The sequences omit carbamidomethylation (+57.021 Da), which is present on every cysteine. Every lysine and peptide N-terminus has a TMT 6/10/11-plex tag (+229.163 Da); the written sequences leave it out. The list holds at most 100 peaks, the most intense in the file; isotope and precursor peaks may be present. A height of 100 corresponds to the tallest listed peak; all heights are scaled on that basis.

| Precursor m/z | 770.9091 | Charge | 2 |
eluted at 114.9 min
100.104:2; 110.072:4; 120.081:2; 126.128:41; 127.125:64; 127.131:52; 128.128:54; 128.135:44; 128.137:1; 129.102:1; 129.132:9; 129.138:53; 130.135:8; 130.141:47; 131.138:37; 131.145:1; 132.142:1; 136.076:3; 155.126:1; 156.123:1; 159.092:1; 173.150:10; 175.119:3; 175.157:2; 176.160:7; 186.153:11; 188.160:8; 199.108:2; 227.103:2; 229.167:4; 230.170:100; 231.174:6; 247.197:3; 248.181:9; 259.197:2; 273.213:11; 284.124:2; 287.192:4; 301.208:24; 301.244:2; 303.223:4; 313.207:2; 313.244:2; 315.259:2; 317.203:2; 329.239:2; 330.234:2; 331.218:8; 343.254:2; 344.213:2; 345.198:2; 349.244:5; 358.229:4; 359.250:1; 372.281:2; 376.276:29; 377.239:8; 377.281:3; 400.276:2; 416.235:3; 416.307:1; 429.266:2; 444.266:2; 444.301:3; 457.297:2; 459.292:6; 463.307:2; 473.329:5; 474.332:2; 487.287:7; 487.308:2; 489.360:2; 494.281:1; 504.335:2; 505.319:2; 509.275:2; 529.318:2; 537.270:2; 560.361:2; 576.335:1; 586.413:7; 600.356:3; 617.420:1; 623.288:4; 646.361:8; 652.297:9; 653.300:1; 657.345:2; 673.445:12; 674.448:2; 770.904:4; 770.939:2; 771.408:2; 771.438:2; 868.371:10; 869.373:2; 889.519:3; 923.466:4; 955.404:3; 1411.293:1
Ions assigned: [(376.276, "y1"), (489.360, "y2"), (586.413, "y3"), (673.445, "y4"), (889.519, "y6"), (377.239, "b1"), (537.270, "b2"), (652.297, "b3"), (868.371, "b5"), (955.404, "b6"), (359.250, "y1-NH3"), (349.244, "a1"), (509.275, "a2"), (770.904, "parent++"), (120.081, "imm(F)"), (230.170, "intact tag"), (126.128, "tag reporter"), (127.125, "tag reporter"), (127.131, "tag reporter"), (128.128, "tag reporter"), (128.135, "tag reporter"), (128.137, "tag reporter"), (129.132, "tag reporter"), (129.138, "tag reporter"), (130.135, "tag reporter"), (130.141, "tag reporter"), (131.138, "tag reporter"), (131.145, "tag reporter"), (132.142, "tag reporter isotope"), (231.174, "intact tag isotope"), (377.281, "y1 isotope"), (653.300, "b3 isotope"), (674.448, "y4 isotope"), (771.408, "parent++ isotope"), (869.373, "b5 isotope")]
Candidates:
#1 FCDTDSPLK	0.99
Molecular formula: C62[13C]8H111N13[15N]2O21S; Monoisotopic mass: 1539.8009 Da; Mass error: +1.8 ppm; Intensity explained: 73%; From protein: Small ribosomal subunit protein uS2 (EHUX00137_LOCUS29396, R1E369); Protein's organism: Emiliania huxleyi; Specificity: one end was not made by the enzyme; Order taken from the database: T4-D5

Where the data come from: The sample under study is from Emiliania huxleyi. Proteins were proteolysed with trypsin. Recorded with HCD fragmentation (instrument: Q Exactive HF).